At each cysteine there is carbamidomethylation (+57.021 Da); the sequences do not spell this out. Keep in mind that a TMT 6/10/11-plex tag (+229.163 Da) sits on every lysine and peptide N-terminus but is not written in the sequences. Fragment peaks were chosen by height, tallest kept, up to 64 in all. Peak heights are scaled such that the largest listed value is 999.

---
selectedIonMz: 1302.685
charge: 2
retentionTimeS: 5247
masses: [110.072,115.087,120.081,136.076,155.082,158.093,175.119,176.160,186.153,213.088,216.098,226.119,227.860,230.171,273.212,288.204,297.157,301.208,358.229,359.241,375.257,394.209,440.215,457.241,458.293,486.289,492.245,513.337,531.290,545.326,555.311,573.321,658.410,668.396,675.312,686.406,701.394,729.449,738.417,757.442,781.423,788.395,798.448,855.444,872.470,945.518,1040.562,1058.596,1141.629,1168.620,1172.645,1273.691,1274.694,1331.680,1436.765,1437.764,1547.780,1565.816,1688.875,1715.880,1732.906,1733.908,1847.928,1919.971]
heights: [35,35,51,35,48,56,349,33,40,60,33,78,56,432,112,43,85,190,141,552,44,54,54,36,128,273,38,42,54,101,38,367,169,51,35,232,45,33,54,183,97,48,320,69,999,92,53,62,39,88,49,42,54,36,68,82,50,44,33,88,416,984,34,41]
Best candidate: AGQSLADPAQYTNLFPGLGDALR (prob. 99%)
Mods: only the fixed ones | Molecular formula: C113[13C]4H183N30[15N]O36 | Monoisotopic mass: 2603.3547 Da | Cleavages seen: 19 of 22 | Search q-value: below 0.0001 | Protein match: Coatomer subunit beta' (beta'COP, O62621) | Observed mass: 2603.355 Da | Residues whose order the peaks leave open: P8-A9, G17-L18, G19-D20
Annotated peaks:
175.119: y1
288.204: y2
359.241: y3
531.290: y5
701.394: y7
798.448: y8
945.518: y9
1058.596: y10
1172.645: y11
1273.691: y12
1436.765: y13
1732.906: y16
1847.928: y17
301.208: b1
358.229: b2
486.289: b3
573.321: b4
686.406: b5
757.442: b6
872.470: b7
1040.562: b9
1168.620: b10
1331.680: b11
158.093: y1-NH3
457.241: y4-NH3
781.423: y8-NH3
1547.780: y14-NH3
1715.880: y16-NH3
555.311: b4-H2O
668.396: b5-H2O
855.444: b7-NH3
273.212: a1
458.293: a3
545.326: a4
658.410: a5
729.449: a6
155.082: PG internal
213.088: DP internal
216.098: QS internal
297.157: PAQ internal
440.215: PGLGD internal
492.245: YTNL internal
675.312: PAQYTN internal
120.081: imm(F)
136.076: imm(Y)
230.171: intact tag
1274.694: y12 13C
1437.764: y13 13C

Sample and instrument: The sample originates from Drosophila melanogaster. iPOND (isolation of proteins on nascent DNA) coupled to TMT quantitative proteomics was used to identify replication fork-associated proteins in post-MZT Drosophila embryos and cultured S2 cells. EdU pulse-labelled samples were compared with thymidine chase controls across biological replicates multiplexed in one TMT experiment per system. EdU pulse (about 10 min) or thymidine chase (30 min), formaldehyde fixation, click biotinylation, streptavidin capture; trypsin digestion, TMT10plex labelling, MudPIT LC-MS/MS on Exploris 480 (embryos) or Q Exactive HF (S2 cells), Proteome Discoverer search results. Sample conditions: extract: iPOND streptavidin pull-down of EdU-labelled nascent chromatin; multiplexed conditions: EdU pulse and thymidine chase replicates. The protease here was trypsin. The fragments were produced by HCD.